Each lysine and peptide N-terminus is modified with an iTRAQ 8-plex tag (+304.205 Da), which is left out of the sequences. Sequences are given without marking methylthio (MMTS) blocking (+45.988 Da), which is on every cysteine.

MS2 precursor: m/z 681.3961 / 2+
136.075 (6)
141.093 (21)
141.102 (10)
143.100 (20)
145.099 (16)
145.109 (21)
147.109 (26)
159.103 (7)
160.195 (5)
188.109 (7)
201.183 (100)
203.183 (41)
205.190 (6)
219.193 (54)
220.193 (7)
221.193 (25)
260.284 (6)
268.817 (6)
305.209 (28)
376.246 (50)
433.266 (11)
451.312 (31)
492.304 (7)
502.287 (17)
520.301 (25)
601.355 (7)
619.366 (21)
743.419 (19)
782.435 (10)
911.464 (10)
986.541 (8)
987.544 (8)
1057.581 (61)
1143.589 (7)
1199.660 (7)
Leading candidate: AGSVYEK - very high
Modified residues: only the fixed ones
Precursor mass error: -2.6 ppm
Matched intensity: 36%
Bonds covered: 6 of 6
Observed mass: 1360.778 Da
What each peak is:
y1: 451.312
y3: 743.419
y6: 986.541
b1: 376.246
b2: 433.266
b3: 520.301
b4: 619.366
b5: 782.435
b6: 911.464
b3-H2O: 502.287
b4-H2O: 601.355
a3: 492.304
Y immonium: 136.075
intact tag: 305.209
y6+i: 987.544

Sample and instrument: The sample was prepared from Trichinella pseudospiralis. The sample: material: excretory-secretory products of muscle larvae; time: muscle larva stage; isolates mixed: USA, Australia, Russia (2 channels each). Peptides were produced with trypsin as the protease. Note that the instrument was Q Exactive.